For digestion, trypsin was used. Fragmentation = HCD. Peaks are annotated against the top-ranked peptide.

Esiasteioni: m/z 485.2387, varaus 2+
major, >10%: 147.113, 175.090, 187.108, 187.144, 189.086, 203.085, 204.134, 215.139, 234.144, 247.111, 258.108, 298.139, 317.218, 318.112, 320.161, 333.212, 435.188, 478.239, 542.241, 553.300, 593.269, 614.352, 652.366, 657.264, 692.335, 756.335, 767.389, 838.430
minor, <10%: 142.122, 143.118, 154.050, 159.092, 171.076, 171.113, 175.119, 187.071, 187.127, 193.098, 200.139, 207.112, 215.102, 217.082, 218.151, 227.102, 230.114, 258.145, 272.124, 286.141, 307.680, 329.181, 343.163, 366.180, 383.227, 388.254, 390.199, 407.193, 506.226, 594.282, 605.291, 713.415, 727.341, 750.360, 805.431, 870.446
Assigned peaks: y1 +K (147.113) | y2 +S (234.144) | y3 +V (333.212) | y5 +GY (553.300) | y6 +V (652.366) | y7 +D (767.389) | y8 +A (838.430) | b2 +MA (203.085) | b3 +D (318.112) | y7-17 (750.360) | a2 (175.090) | int DVG (272.124) | int ADV (286.141) | int VGY (320.161) | int ADVG (343.163) | int GYVS (407.193) | int DVGY (435.188)
Potential peptides:
1) MADVGYVSK, probability 99%
Chemical formula: C42H68N10O14S
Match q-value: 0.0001
Protein match: Penicillin-binding protein 1A (B9G79_17495, A0A1Z3NCN7)
Organism: Bdellovibrio bacteriovorus